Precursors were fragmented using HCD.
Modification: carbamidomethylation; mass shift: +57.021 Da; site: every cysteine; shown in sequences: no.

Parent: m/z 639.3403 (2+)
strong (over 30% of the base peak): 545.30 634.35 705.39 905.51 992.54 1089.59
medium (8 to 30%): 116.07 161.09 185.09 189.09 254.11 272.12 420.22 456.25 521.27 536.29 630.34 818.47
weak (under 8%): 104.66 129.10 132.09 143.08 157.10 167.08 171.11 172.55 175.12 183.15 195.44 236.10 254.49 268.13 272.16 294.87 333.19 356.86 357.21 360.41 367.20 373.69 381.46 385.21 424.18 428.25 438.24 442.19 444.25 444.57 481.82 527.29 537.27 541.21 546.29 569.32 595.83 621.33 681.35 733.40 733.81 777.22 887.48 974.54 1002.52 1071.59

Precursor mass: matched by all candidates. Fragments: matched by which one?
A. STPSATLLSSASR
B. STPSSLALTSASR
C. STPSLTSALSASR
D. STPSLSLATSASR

Candidate B, STPSSLALTSASR. Counting the matched b and y ions gives 9 for A, 13 for B, 9 for C and 11 for D.

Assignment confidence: 99%
Annotation:
y11++	545.30
y7+	705.39
y11+	1089.59
y10+	992.54
y9+	905.51
y6+	634.35
y5+	521.27
y8+	818.47
a2+	161.09
int(PS)	185.09
b2+	189.09
int(PSSLA)	456.25
int(PSS)	272.12
y4+	420.22
int(PSS-H2O)	254.11
y11-H2O++	536.29
precursor-H2O++	630.34
int(PS-CO)	157.10
int(PSSL)	385.21
y12++	595.83
b3-H2O+	268.13
y1+	175.12
y3+	333.19
y9-H2O++	444.25
int(PS-H2O)	167.08
b5-H2O+	442.19